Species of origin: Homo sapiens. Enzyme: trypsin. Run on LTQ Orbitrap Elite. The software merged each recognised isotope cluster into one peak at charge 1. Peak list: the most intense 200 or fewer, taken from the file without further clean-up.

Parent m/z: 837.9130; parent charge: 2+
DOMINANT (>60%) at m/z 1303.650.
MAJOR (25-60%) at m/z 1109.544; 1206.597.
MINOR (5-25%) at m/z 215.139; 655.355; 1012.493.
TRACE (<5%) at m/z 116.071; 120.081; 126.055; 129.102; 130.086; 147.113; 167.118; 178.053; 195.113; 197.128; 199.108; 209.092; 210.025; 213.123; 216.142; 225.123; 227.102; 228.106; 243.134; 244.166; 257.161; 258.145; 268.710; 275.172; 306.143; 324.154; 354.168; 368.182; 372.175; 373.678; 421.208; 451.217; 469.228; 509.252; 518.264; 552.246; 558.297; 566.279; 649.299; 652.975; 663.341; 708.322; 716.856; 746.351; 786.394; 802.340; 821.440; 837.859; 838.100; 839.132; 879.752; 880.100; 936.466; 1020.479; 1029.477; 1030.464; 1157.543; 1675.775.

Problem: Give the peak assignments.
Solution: 147.113 is y1 +K, 275.172 is y2 +Q, 655.355 is y5 +PPW, 786.394 is y6 +M, 1012.493 is y8 +PE, 1109.544 is y9 +P, 1206.597 is y10 +P, 1303.650 is y11 +P, 716.856 is y12 2+ +E, 243.134 is b2 +EI, 372.175 is b3 +E, 469.228 is b4 +P, 566.279 is b5 +P, 663.341 is b6 +P, 1020.479 is b9 +PEM, 129.102 is y1-H2O, 130.086 is y1-NH3, 257.161 is y2-H2O, 258.145 is y2-NH3, 225.123 is b2-H2O, 354.168 is b3-H2O, 451.217 is b4-H2O, 215.139 is a2, 167.118 is PP-CO internal, 195.113 is PP internal, 199.108 is EP-CO internal, 209.092 is EP-H2O internal, 227.102 is EP internal, 306.143 is EPP-H2O internal, 324.154 is EPP internal, 421.208 is EPPP internal, 509.252 is PPWQ internal, 518.264 is PPPPE internal, 552.246 is PPPEM internal, 649.299 is PPPPEM internal, 216.142 is a2 isotope, 228.106 is EP internal isotope

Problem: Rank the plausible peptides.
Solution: EIEPPPPEMPPWQK (99%)

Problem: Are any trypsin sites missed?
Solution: Missed sites: 0.

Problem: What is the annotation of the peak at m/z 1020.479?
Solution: The annotation at m/z 1020.479 is b9, which stands for the first 9 residues (EIEPPPPEM), charge 1+.

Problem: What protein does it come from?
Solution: Protein FAM98A (FAM98A, Q8NCA5), residues 311 to 324; number of other genes with the same peptide: 1.

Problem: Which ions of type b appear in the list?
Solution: b2, b3, b4, b5, b6 and b9.